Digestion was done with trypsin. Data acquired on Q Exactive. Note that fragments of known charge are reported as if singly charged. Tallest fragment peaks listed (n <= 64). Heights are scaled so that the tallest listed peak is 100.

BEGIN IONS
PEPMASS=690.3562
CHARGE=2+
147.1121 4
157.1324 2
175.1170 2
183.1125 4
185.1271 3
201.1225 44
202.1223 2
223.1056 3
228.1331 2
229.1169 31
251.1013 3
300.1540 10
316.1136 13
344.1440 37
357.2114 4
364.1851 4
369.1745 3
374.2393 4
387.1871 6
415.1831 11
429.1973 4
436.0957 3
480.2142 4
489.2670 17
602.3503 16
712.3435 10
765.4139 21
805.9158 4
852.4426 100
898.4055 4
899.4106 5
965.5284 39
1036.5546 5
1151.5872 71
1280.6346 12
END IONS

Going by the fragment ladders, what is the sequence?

The precursor's neutral mass is 1378.698 Da, given m/z 690.3562 and charge 2+.

From the C-terminus, the y series, with water plus one proton (19.018) as its origin:
y1 147.1121: +128.0943 = K
y3 374.2393: +227.1272 = perhaps A + R, or L/I + N, or Q + V (order unknown)
y4 489.2670: +115.0277 = D
y5 602.3503: +113.0833 = L/I
y6 765.4139: +163.0636 = Y
y7 852.4426: +87.0287 = S
y8 965.5284: +113.0858 = L/I
y9 1036.5546: +71.0262 = A
y10 1151.5872: +115.0326 = D
y11 1280.6346: +129.0474 = E
Gap between the last y ion and the whole peptide (MH+): 99.07 = V

b ladder, starting at 1.007 for a proton, read from the N-terminus:
b2 229.1169: +228.1096 = perhaps D + L/I, or E + V, or M + P (order unknown)
b3 344.1440: +115.0271 = D
b4 415.1831: +71.0391 = A

These singly charged ions give only part of the sequence: VEDALSYLD<227.1272>K. Each L may be isoleucine.

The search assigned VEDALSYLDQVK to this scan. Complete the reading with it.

227.1272: QV, 227.127 by calculation
Total: 1378.698 Da calculated, 1378.698 Da from the precursor.

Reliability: firm
Fragment ions:
ion	m/z
y1	147.1121
internal AL-28	157.1324
internal AL	185.1271
a2	201.1225
internal SY-28	223.1056
internal QV	228.1331
b2	229.1169
internal SY	251.1013
internal DAL	300.1540
internal EDA	316.1136
b3	344.1440
y3-17	357.2114
internal LSY	364.1851
y3	374.2393
a4	387.1871
b4	415.1831
internal EDAL	429.1973
y4	489.2670
y5	602.3503
y6	765.4139
y7	852.4426
y8	965.5284
y9	1036.5546
y10	1151.5872
y11	1280.6346